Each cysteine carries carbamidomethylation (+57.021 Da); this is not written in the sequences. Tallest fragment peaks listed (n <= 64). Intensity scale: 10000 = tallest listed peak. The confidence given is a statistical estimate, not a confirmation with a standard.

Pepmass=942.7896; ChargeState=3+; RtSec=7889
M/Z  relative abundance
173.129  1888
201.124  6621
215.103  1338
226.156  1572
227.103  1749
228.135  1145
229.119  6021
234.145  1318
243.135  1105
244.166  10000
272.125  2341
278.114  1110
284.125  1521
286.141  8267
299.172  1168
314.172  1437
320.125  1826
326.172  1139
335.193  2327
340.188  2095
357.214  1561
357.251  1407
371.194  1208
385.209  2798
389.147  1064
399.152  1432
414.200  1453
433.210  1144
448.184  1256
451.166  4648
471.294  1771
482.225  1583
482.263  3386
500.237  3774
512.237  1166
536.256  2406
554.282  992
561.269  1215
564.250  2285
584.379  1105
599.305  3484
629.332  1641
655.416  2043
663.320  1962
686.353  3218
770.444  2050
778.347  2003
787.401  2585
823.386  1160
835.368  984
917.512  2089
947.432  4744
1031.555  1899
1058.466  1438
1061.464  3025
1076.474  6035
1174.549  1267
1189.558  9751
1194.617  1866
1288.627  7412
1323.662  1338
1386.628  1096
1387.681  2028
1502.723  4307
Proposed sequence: MGFDIVDGPEIETVEYNFDALNIPK (confidence 0.99)
PTMs: none
Formula: C128H192N28O42S
Explained intensity: 39%
Bond coverage: 17 of 24
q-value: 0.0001
Protein match: Phenylalanine--tRNA ligase alpha subunit (pheS, Q8RHB4)
Residues: 124-148
Observed mass: 2825.347 Da
Ion assignments: y2 at 244.17; y3 at 357.25; y4 at 471.29; y5 at 584.38; y6 at 655.42; y7 at 770.44; y8 at 917.51; y9 at 1031.56; y10 at 1194.62; y11 at 1323.66; b4 at 451.17; b5 at 564.25; b6 at 663.32; b7 at 778.35; b8 at 835.37; b10 at 1061.46; b11 at 1174.55; y2-18 at 226.16; b13-18 at 1386.63; a5 at 536.26; internal VDG at 272.13; internal GPE at 284.13; internal ALN at 299.17; internal GFD at 320.13; internal PEI at 340.19; internal IVDG at 385.21; internal DGPE at 399.15; internal DALN at 414.20; internal GFDI at 433.21; internal NFDA at 448.18

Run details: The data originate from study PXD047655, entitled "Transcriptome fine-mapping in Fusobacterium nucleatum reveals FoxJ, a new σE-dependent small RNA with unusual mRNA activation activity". Species sampled: Fusobacterium nucleatum subsp. nucleatum ATCC 23726. The sample: strain: ATCC 23726; material: cells; genome: NZ_CP028109.1. The enzyme used for digestion was trypsin. MS instrument: Orbitrap Fusion | fragmentation: HCD.